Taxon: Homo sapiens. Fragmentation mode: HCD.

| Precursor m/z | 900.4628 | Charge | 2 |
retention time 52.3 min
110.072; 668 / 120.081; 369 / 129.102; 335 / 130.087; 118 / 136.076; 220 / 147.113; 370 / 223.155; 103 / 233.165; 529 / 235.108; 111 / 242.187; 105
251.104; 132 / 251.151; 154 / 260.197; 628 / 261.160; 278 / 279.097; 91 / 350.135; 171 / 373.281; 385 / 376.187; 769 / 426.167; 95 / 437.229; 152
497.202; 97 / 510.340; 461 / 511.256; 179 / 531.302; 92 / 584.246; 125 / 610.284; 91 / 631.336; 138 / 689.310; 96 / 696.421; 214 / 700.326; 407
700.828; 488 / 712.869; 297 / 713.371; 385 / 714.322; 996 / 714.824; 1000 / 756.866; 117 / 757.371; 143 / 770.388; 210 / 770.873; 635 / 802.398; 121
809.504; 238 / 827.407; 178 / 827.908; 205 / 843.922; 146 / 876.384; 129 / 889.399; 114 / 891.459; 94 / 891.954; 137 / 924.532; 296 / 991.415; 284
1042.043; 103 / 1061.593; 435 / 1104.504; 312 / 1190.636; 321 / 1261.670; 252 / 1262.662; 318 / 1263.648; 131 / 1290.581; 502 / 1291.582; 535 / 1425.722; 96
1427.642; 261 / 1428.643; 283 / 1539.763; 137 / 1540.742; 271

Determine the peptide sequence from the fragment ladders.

Converting the precursor at m/z 900.4628 (2+) to neutral mass gives 1798.911 Da.

y ions, from the C-terminus, starting at water plus a proton (19.018):
y1 147.113: +128.095 = K
y2 260.197: +113.084 = L/I
y3 373.281: +113.084 = L/I
y4 510.340: +137.059 = H
y5 696.421: +186.081 = W
y6 809.504: +113.083 = L/I
y7 924.532: +115.028 = D
y8 1061.593: +137.061 = H
y9 1190.636: +129.043 = E
y10 1261.670: +71.034 = A
y12 1539.763: +278.093 = tentatively D + Y, or F + M, or M + M(+15.99), order unknown
The last y ion falls 260.16 short of MH+, which corresponds to tentatively F + L/I, order unknown

Stepping through the b ions from the N-terminus, beginning from a proton (1.007):
b2 261.160: +260.153 = tentatively F + L/I, order unknown
b3 376.187: +115.027 = D
b5 610.284: +234.097 = tentatively A + Y, or F + S, or H + P, order unknown
b7 876.384: +266.100 = tentatively E + H, order unknown
b8 991.415: +115.031 = D
b9 1104.504: +113.089 = L/I
b10 1290.581: +186.077 = W
b11 1427.642: +137.061 = H
b12 1540.742: +113.100 = L/I
What remains between the final b ion and the whole peptide (MH+, less water)? 241.17 = tentatively K + L/I, order unknown

The complement of y 1261.670 lies 163.07 from b 376.187: Y

Together the steps give <260.153>DYAEHDLWHLLK, with each open stretch written as its mass. Read L as L or I.

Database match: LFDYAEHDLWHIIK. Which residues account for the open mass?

260.153 Da is LF, whose residues add up to 260.152.
The whole peptide comes to 1798.904 Da, against 1798.911 measured.

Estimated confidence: very strong, 99%
Peak annotations: 714.82 b11++ M+1; 714.32 b11++; 376.19 b3; 110.07 immonium H; 770.87 b12++; 260.20 y2; 1291.58 b10 M+1; 233.17 a2; 1290.58 b10; 510.34 y4; 1061.59 y8; 373.28 y3; 713.37 y11++ M+1; 147.11 y1; 120.08 immonium F; 129.10 y1-H2O; 1190.64 y9; 1262.66 y10 M+1; 1104.50 b9; 712.87 y11++; 924.53 y7; 991.42 b8; 1428.64 b11 M+1; 261.16 b2; 1540.74 b12; 1427.64 b11; 1261.67 y10; 809.50 y6; 136.08 immonium Y; 696.42 y5; 770.39 y12++; 827.91 b13++ M+1; 827.41 b13++; 350.14 int(DYA); 251.15 int(HI); 437.23 int(LWH); 843.92 y13++; 631.34 y10++; 891.95 p-NH3++; 1539.76 y12; 251.10 int(DY-CO); 876.38 b7; 130.09 y1-NH3; 235.11 int(YA); 242.19 y2-H2O; 223.16 int(HI-CO); 497.20 int(FDYA); 426.17 int(FDY); 891.46 p-H2O++; 531.30 y8++; 279.10 int(DY); 610.28 b5